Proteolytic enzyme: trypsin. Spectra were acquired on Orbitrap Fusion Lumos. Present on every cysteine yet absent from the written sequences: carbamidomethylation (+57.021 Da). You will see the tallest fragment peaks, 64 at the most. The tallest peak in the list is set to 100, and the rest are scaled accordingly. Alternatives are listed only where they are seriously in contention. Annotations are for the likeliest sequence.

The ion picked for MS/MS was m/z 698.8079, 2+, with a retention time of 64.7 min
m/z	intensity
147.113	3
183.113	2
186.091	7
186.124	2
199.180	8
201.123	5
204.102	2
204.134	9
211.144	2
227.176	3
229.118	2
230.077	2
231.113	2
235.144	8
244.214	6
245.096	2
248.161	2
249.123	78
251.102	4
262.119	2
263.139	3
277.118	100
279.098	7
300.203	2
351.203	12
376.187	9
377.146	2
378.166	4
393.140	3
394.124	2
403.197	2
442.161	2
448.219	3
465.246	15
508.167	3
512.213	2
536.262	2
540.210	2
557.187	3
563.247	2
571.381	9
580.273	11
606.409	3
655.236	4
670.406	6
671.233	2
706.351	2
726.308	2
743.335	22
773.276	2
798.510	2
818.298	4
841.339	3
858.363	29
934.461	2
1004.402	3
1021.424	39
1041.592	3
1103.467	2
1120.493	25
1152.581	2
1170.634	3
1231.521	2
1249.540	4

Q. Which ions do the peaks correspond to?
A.
147.11	y1
204.13	y2
351.20	y3
465.25	y4
580.27	y5
743.34	y6
858.36	y7
1021.42	y8
1120.49	y9
1249.54	y10
277.12	b2
376.19	b3
186.12	y2-H2O
448.22	y4-NH3
563.25	y5-NH3
726.31	y6-NH3
841.34	y7-NH3
1004.40	y8-NH3
1103.47	y9-NH3
1231.52	y10-H2O
249.12	a2
201.12	int(EV-CO)
229.12	int(EV)
230.08	int(DN)
235.14	int(VY-CO)
251.10	int(YD-CO)
262.12	int(NF)
263.14	int(VY)
279.10	int(YD)
377.15	int(DNF)
378.17	int(VYD)
393.14	int(YDN)
394.12	int(DYD)
442.16	int(YDY)
508.17	int(DYDN)
540.21	int(YDNF)
557.19	int(YDYD)

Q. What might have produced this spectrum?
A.
  FEVYDYDNFGK - 0.99
Probably mixed in: ILENENIPLITK (2+), giving b2 227.18, y2 248.16, y5 571.38, y7 798.51, y9 1041.59, y10 1170.63